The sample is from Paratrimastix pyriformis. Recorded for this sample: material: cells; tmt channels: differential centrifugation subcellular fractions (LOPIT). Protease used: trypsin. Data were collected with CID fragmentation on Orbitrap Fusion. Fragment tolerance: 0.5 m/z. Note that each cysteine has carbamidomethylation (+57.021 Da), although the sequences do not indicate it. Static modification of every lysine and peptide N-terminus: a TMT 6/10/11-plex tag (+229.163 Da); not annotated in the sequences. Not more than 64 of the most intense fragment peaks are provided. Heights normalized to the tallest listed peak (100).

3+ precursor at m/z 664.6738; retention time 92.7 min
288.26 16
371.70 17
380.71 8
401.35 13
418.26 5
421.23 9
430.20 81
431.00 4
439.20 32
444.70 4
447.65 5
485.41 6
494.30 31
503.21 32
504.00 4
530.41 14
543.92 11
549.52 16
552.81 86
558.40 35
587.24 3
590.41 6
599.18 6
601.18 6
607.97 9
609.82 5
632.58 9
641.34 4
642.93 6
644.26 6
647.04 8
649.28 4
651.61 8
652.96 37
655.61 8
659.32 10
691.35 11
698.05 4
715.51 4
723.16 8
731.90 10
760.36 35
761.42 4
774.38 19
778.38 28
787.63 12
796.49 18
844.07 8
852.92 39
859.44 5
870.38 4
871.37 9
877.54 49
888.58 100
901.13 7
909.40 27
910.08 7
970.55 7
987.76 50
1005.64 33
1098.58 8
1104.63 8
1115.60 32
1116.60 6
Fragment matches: 288.26: y2, 401.35: y3, 530.41: y4, 659.32: y5, 774.38: y6, 888.58: y7, 987.76: y8, 494.30: y8^2+, 1115.60: y9, 558.40: y9^2+, 607.97: y10^2+, 651.61: y11^2+, 418.26: b2, 590.41: b4, 691.35: b5, 778.38: b6, 877.54: b7, 1005.64: b8, 503.21: b8^2+, 1104.63: b9, 552.81: b9^2+, 609.82: b10^2+, 731.90: b12^2+, 796.49: b13^2+, 852.92: b14^2+, 909.40: b15^2+, 641.34: y5-H2O, 970.55: y8-NH3, 485.41: y8-H2O^2+, 1098.58: y9-NH3, 549.52: y9-H2O^2+, 760.36: b6-H2O, 859.44: b7-H2O, 543.92: b9-H2O^2+, 723.16: b12-H2O^2+, 844.07: b14-H2O^2+, 1116.60: y9 M+1
Possible sequences:
1. STN(deam)GTSVQVNDEEILR (probable, 95%)
Modified residues: deamidation on N3; Formula: C79[13C]4H139N22[15N]O33; Monoisotopic mass: 1991.0010 Da; Precursor mass error: -0.7 ppm; Intensity explained: 73%; Bonds covered: 13 of 15; Protein match: Threonine synthase (PAPYR_2661, A0ABQ8UNS8); Position in protein: 334-349; Order not fixed by the main ion series: S1-T2, N3-G4